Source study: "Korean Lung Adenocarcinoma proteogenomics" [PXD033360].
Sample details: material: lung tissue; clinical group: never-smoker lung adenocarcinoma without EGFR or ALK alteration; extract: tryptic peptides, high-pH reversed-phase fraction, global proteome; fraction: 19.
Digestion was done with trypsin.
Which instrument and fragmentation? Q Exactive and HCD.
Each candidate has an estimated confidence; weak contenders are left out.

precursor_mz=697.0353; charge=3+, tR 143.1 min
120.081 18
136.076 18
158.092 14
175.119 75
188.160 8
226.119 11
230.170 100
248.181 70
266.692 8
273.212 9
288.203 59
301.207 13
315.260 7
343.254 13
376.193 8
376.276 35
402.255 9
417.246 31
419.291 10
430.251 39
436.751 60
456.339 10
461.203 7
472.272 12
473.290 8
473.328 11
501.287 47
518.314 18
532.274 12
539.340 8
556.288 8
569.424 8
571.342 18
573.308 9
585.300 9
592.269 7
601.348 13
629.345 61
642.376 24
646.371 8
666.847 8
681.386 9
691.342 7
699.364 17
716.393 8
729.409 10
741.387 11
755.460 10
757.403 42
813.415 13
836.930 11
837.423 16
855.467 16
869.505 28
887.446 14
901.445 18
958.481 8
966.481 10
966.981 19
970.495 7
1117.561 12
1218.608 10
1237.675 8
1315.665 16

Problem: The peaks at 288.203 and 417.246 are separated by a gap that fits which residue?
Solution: Delta = 129.043; match: glutamate (E) (residue mass 129.043).

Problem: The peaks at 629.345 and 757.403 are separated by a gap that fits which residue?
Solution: The gap amounts to 128.058; the matching residue is glutamine (Q) at residue mass 128.059.

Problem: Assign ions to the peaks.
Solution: 175.119 y1 +R; 288.203 y2 +L; 417.246 y3 +E; 532.274 y4 +D; 436.751 y7++ +ALR; 666.847 y11++; 301.207 b1 +(+229.16)-A; 430.251 b2 +E; 501.287 b3 +A; 629.345 b4 +Q; 757.403 b5 +Q; 836.930 b13++; 901.445 b14++ +E; 158.092 y1-NH3; 855.467 y7-NH3; 970.495 y8-NH3; 1117.561 y9-NH3; 1218.608 y10-NH3; 1315.665 y11-NH3; 837.423 b6-NH3; 273.212 a1; 402.255 a2; 473.290 a3; 601.348 a4; 729.409 a5; 226.119 QP internal; 461.203 PTFD internal; 120.081 imm(F); 230.170 whole tag

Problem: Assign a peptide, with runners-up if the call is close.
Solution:
- (+229.16)-AEAQQPTFDALRDELR	secure, 99%